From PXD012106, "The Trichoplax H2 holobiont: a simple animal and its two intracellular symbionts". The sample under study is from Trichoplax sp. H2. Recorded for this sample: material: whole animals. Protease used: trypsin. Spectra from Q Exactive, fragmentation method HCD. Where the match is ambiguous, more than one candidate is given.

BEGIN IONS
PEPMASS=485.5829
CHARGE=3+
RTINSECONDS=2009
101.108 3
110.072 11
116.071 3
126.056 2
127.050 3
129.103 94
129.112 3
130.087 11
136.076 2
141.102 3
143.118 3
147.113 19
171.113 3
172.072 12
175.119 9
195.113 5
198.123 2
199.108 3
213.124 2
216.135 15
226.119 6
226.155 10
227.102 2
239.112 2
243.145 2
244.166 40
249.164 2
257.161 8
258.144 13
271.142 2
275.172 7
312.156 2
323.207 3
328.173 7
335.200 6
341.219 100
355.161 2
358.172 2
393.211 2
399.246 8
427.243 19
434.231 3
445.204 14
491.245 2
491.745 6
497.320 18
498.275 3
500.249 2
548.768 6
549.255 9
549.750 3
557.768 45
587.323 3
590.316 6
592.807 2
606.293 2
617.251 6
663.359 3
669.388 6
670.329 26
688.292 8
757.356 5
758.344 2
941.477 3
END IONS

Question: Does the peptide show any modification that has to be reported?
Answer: No modifications to list.

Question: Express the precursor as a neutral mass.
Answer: 1453.727 Da; that is (m/z − 1.00728) times 3.

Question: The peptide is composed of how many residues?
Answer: 14 amino acid residues.

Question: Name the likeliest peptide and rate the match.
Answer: RGNVAGDSKNDPPK
Certainty: high

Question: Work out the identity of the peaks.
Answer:
y1 147.113
y2 244.166
y3 341.219
y3++ 171.113
y7++ 393.211
b3 328.173
b4 427.243
b5 498.275
b7 670.329
b8 757.356
b10++ 500.249
b11++ 557.768
b12++ 606.293
y1-H2O 129.103
y1-NH3 130.087
y2-H2O 226.155
y3-H2O 323.207
b9-H2O++ 434.231
b10-H2O++ 491.245
b10-NH3++ 491.745
b11-H2O++ 548.768
b11-NH3++ 549.255
a1 129.112
a4 399.246
int. GN 172.072
int. PP 195.113
int. SK-H2O 198.123
int. SK 216.135
int. KN 243.145
int. GNV 271.142
int. KND 358.172
int. DSKN 445.204
immonium K 101.108

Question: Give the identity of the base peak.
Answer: Assignment for m/z 341.219: y3, i.e. the last 3 residues (PPK), charge 1+.

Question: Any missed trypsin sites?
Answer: 2, located after R1 and K9.

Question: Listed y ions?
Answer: y1, y2, y3 and y7.